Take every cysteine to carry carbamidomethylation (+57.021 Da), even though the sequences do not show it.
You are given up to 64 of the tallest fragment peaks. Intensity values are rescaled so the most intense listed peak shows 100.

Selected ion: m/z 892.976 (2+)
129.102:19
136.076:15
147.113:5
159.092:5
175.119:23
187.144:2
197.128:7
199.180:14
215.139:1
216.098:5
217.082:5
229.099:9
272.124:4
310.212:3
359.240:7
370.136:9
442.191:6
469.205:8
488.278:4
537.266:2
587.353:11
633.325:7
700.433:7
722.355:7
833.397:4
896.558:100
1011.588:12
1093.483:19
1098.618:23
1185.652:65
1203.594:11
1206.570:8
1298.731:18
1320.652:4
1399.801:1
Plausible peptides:
1. VGDNTLSSDPVIVELAR (99%)
Mods: none
Theoretical neutral mass: 1783.9316 Da
Cleavages seen: 11 of 16
Order taken from the database: V1-D3, N4-T5, P10-V11, L15-A16
Interpreted peaks:
- y(8)+, 896.558
- y(11)+, 1185.652
- y(10)+, 1098.618
- y(1)+, 175.119
- a(2)+, 129.102
- y(12)+, 1298.731
- y(9)+, 1011.588
- y(5)+, 587.353
- b(5)-H2O+, 469.205
- y(6)+, 700.433
- y(3)+, 359.240
- internal PV, 197.128
- internal NT, 216.098
- b(3)+, 272.124
- y(4)+, 488.278
- internal PVI, 310.212
- internal TL-CO, 187.144
- internal TL, 215.139

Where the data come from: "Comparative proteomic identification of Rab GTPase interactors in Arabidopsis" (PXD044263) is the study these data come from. Organism: Arabidopsis thaliana. Sample conditions: strain: Col-0; material: roots; treatment: naphthyl acetic acid; dose: 5 µM; time: 3 days after treatment (17 days growth); medium: 0.3x Murashige and Skoog, 1% sucrose, liquid; extract: anti-GFP co-immunoprecipitation of crosslinked microsomes. Digested with trypsin. These spectra were measured on Q Exactive.